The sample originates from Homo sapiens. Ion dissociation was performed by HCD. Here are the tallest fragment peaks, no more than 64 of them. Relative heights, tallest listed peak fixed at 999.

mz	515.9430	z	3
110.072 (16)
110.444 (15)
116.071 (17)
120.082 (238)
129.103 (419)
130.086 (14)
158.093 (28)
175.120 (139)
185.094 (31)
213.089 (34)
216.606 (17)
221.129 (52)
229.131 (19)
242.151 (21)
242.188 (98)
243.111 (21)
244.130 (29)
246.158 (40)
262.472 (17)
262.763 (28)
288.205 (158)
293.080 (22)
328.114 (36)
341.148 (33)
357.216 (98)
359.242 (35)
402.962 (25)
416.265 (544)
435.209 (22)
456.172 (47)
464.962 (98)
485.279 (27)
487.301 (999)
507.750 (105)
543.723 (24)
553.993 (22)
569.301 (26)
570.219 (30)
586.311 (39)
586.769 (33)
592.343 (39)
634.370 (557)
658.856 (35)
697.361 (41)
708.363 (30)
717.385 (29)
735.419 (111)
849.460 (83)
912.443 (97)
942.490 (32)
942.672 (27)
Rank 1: IKDPDQNTFAGLAR
Certainty: 99%
Calculated mass: 1544.7947 Da; Bond coverage: 11 of 13; Protein: Toll-like receptor 5 (TLR5, O60602); Protein's organism: Homo sapiens; Order not shown by the fragments: I1-K2, P4-D5
Explained peaks: 175.12 y1+, 246.16 y2+, 359.24 y3+, 416.27 y4+, 487.30 y5+, 634.37 y6+, 735.42 y7+, 849.46 y8+, 242.19 b2+, 357.22 b3+, 569.30 b5+, 697.36 b6+, 912.44 b8+, 158.09 y1-NH3+, 229.13 y2-NH3+, 185.09 int(DP-CO), 213.09 int(DP), 242.15 int(AGL), 243.11 int(QN), 244.13 int(KD), 328.11 int(DPD), 341.15 int(PDQ), 456.17 int(DPDQ), 120.08 imm(F)